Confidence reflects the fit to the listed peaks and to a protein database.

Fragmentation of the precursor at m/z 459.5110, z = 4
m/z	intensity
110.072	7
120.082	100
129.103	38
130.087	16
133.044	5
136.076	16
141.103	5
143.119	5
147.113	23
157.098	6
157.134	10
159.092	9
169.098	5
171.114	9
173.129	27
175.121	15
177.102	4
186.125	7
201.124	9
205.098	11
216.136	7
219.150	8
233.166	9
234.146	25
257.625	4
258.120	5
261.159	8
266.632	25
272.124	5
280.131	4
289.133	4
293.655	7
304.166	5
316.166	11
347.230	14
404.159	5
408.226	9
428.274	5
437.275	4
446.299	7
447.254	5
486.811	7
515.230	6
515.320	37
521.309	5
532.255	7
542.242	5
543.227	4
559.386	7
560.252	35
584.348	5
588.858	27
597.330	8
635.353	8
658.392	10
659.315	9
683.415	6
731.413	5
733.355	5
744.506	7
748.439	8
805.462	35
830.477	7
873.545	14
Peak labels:
m/z 147.113: y1+
m/z 234.146: y2+
m/z 347.230: y3+
m/z 446.299: y4+
m/z 559.386: y5+
m/z 744.506: y6+
m/z 873.545: y7+
m/z 437.275: y7++
m/z 486.811: y8++
m/z 515.320: y9++
m/z 588.858: y10++
m/z 289.133: b2+
m/z 404.159: b3+
m/z 560.252: b5+
m/z 659.315: b6+
m/z 129.103: y1-H2O+
m/z 130.087: y1-NH3+
m/z 216.136: y2-H2O+
m/z 428.274: y7-H2O++
m/z 542.242: b5-H2O+
m/z 543.227: b5-NH3+
m/z 133.044: a1+
m/z 532.255: a5+
m/z 157.098: internal GV
m/z 173.129: internal LS-CO
m/z 177.102: internal FG-CO
m/z 201.124: internal LS
m/z 205.098: internal FG
m/z 272.124: internal DGV
m/z 304.166: internal VFG
m/z 120.082: imm. F
Ranked matches:
1) C(+57.02)KDGVVFGVEK(+57.02)LVLSK (0.85)
2) something unlisted (0.15)
Calculated mass: 1834.0023 Da
Precursor error: +6.9 ppm
Share of listed intensity explained: 62%
Cleavages seen: 13 of 15
From protein: Proteasome subunit alpha type-3 (PSMA3, P25788)
Residues: 42-57
Species: Homo sapiens

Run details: The biological source of the sample is Homo sapiens. Proteins were proteolysed with trypsin. Spectra from Q Exactive, fragmentation method HCD.